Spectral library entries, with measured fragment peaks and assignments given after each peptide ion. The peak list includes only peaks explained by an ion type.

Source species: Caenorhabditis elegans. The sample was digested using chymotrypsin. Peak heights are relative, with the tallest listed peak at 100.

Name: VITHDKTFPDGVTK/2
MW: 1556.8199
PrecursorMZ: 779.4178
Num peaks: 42
147.112 33 y1
185.165 66 a2
211.119 12 int. TH-CO
213.087 12 int. PD
213.160 37 b2
230.150 24 y2-H2O
239.114 42 int. TH
248.161 100 y2
253.094 34 int. HD
270.109 20 int. PDG
354.142 48 int. THD
369.178 21 int. PDGV
381.189 16 int. HDK
404.251 61 y4
423.272 12 a4
451.268 12 b4
482.238 13 int. THDK
519.280 8 y5
566.294 32 b5
598.320 15 y6-H2O
616.332 87 y6
694.391 13 b6
729.884 9 y13++
745.389 13 y7-H2O
763.401 35 y7
777.428 12 b7-H2O
795.437 11 b7
846.438 9 y8-H2O
864.448 45 y8
924.497 16 b8-H2O
942.507 20 b8
992.543 45 y9
1089.560 12 y10-H2O
1107.570 59 y10
1154.585 15 b10
1211.608 13 b11
1226.621 10 y11-H2O
1244.630 61 y11
1282.681 24 a12
1310.676 19 b12
1327.669 14 y12-H2O
1345.678 62 y12
Confidence: very strong

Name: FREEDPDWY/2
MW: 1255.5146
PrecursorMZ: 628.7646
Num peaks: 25
120.081 2 imm F
136.076 13 imm Y
159.092 68 imm W
182.081 17 y1
185.092 1 int. DP-CO
213.087 7 int. DP
274.119 2 int. DW-CO
287.151 7 b2-NH3
302.114 2 int. DW
304.178 3 b2
328.114 1 int. DPD
368.161 3 y2
399.167 2 int. PDW
405.226 1 a3
416.194 2 b3-NH3
433.220 2 b3
534.268 4 a4
545.236 2 b4-NH3
562.263 9 b4
659.279 5 b5-H2O
677.290 96 b5
871.361 1 b7-H2O
889.368 100 b7
1047.454 4 a8
1075.449 8 b8
Confidence: very strong

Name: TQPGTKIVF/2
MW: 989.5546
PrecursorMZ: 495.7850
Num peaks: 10
101.071 8 imm Q
120.082 19 imm F
166.087 37 y1
202.119 16 a2
212.103 20 b2-H2O
230.114 100 b2
265.155 7 y2
506.335 9 y4
664.403 9 y6
761.457 94 y7
Confidence: very strong

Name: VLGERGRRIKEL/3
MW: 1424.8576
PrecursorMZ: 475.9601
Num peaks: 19
132.102 4 y1
185.165 34 a2
213.160 7 b2
243.134 5 y2-H2O
462.780 3 b8++
469.958 5 prec-H2O+++
598.357 10 y10-H2O++
654.899 4 y11-H2O++
1010.625 7 y8-NH3
1027.652 11 y8
1148.705 8 b10-NH3
1165.729 23 b10
1196.689 100 y10-NH3
1213.715 68 y10
1266.774 16 a11
1277.749 11 b11-NH3
1294.772 10 b11
1309.773 76 y11-NH3
1326.799 55 y11
Confidence: very strong

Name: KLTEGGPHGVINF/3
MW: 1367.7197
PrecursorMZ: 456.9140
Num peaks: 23
120.081 39 imm F
166.087 24 y1
224.176 2 b2-H2O
228.135 2 int. IN
242.187 5 b2
263.103 4 y2-NH3
280.130 2 y2
343.235 2 b3
349.163 2 int. GGPH
401.715 3 b8-H2O++
430.225 5 b9-H2O++
586.320 7 b6
618.337 2 int. PHGVIN
683.372 7 b7
792.438 25 a8
803.408 7 b8-NH3
820.432 59 b8
849.460 11 a9
860.430 12 b9-NH3
877.454 100 b9
948.528 36 a10
958.514 3 b10-H2O
976.522 23 b10
Confidence: very strong